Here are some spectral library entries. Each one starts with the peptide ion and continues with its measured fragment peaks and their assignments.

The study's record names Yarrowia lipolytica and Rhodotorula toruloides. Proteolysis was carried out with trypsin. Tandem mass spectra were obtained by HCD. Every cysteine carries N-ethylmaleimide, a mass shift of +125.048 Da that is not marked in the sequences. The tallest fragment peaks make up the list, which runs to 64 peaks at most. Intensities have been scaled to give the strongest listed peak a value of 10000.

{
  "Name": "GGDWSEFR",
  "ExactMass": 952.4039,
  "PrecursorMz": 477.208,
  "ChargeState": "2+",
  "msms": {"115.05": [765, "b2"], "120.08": [197, "Imm-F"], "129.10": 134, "130.06": 731, "131.12": 392, "132.08": 305, "136.07": 249, "143.04": 150, "158.09": [417, "y1-NH3"], "159.09": [4375, "Imm-W"], "170.06": 194, "173.05": [263, "int(GD)"], "175.12": [913, "y1"], "187.09": 309, "218.15": 204, "225.12": 222, "229.09": 188, "230.08": [1300, "b3"], "242.15": 453, "256.11": [149, "int(WS-H2O)"], "261.12": [137, "y4-NH3^2+"], "269.17": 140, "274.12": [1256, "int(WS)"], "284.10": 455, "302.11": [670, "int(DW)"], "305.16": [256, "y2-NH3"], "322.19": [2617, "y2"], "341.12": 162, "345.16": 136, "354.16": [1373, "y5-NH3^2+"], "356.19": 343, "362.67": [506, "y5^2+"], "370.15": 145, "371.13": 171, "388.16": [1157, "a4"], "398.14": [164, "b4-H2O"], "411.18": [244, "y6-H2O^2+"], "416.16": [334, "b4"], "420.24": 185, "433.22": [150, "y3-H2O"], "435.23": 461, "451.23": [1736, "y3"], "459.20": 153, "468.20": [486, "precursor-H2O^2+"], "492.28": 133, "518.27": 431, "520.25": [409, "y4-H2O"], "538.26": [10000, "y4"], "571.30": 276, "572.30": 285, "605.83": 231, "606.33": 382, "609.29": 140, "614.33": 184, "657.86": 131, "658.36": 528, "706.33": [167, "y5-H2O"], "707.31": [291, "y5-NH3"], "711.38": 2485, "724.34": [3765, "y5"], "742.41": 183, "806.34": 249, "821.36": [220, "y6-H2O"], "839.37": [1022, "y6"]}
}
Probability: 0.99

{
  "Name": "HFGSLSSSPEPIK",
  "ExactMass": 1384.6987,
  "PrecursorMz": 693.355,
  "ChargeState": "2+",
  "msms": {"110.07": [4386, "Imm-H"], "120.08": [312, "Imm-F"], "122.39": 340, "129.10": [382, "y1-H2O"], "130.08": [414, "y1-NH3"], "133.17": 305, "138.07": 344, "144.34": 321, "147.11": [1098, "y1"], "178.31": 1215, "183.15": [666, "int(PI-CO)"], "211.14": [607, "int(PI)"], "257.14": [3602, "a2"], "258.29": 376, "275.36": 402, "285.13": [6127, "b2"], "291.43": 442, "324.14": [457, "b3-H2O"], "357.25": [4064, "y3"], "411.18": [729, "b4-H2O"], "583.34": [1325, "y5"], "624.82": [426, "y12^2+"], "670.37": [543, "y6"], "684.35": [2489, "precursor-H2O^2+"], "785.36": [912, "b8-H2O"], "803.36": [929, "b8"], "844.44": [1331, "y8"], "909.75": 487, "957.52": [773, "y9"], "1029.46": [3182, "b10"], "1044.56": [1393, "y10"], "1101.58": [10000, "y11"], "1239.60": [753, "b12"], "1248.64": [5736, "y12"]}
}
Probability: 0.99

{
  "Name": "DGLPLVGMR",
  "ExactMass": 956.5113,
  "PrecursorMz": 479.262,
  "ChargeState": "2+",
  "msms": {"145.06": [103, "a2"], "173.05": [396, "b2"], "175.12": [170, "y1"], "183.15": [782, "int(LP-CO)"], "211.14": [751, "int(LP)"], "258.14": [480, "a3"], "286.14": [760, "b3"], "310.21": [148, "int(PLV)"], "336.70": [7227, "y6^2+"], "336.73": 101, "363.18": [809, "y3"], "383.19": [100, "b4"], "393.24": [205, "y7^2+"], "462.25": [1979, "y4"], "575.33": [946, "y5"], "612.36": 142, "655.36": [152, "y6-NH3"], "672.38": [10000, "y6"]}
}
Probability: 0.99

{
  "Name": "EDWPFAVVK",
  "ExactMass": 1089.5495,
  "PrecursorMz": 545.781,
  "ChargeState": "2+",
  "msms": {"129.10": [176, "y1-H2O"], "130.06": 180, "130.09": [229, "y1-NH3"], "132.08": 172, "147.11": [628, "y1"], "159.09": [5869, "Imm-W"], "170.06": 338, "181.06": 184, "183.15": 116, "187.09": 754, "199.07": 356, "217.08": [309, "a2"], "217.13": [265, "int(PF-CO)"], "227.07": [640, "b2-H2O"], "245.08": [753, "b2"], "245.13": [190, "int(PF)"], "246.18": [629, "y2"], "274.12": [121, "int(DW-CO)"], "284.10": 208, "302.11": [166, "int(DW)"], "316.17": [683, "int(PFA)"], "318.18": [118, "int(FAV)"], "330.71": [3640, "y6^2+"], "345.25": [476, "y3"], "367.14": 182, "385.15": 860, "387.24": 352, "395.14": 772, "413.15": [570, "b3-H2O"], "415.23": [2220, "y7-NH3^2+"], "416.29": [866, "y4"], "423.75": [941, "y7^2+"], "431.16": [235, "b3"], "464.19": 124, "486.31": 141, "510.20": [200, "b4-H2O"], "514.30": [658, "int(PFAVV)"], "563.36": [1353, "y5"], "629.27": 120, "657.27": [238, "b5-H2O"], "660.41": [10000, "y6"], "728.30": [287, "b6-H2O"], "846.49": [1569, "y7"], "879.50": 147, "961.51": [322, "y8"]}
}
Probability: 0.99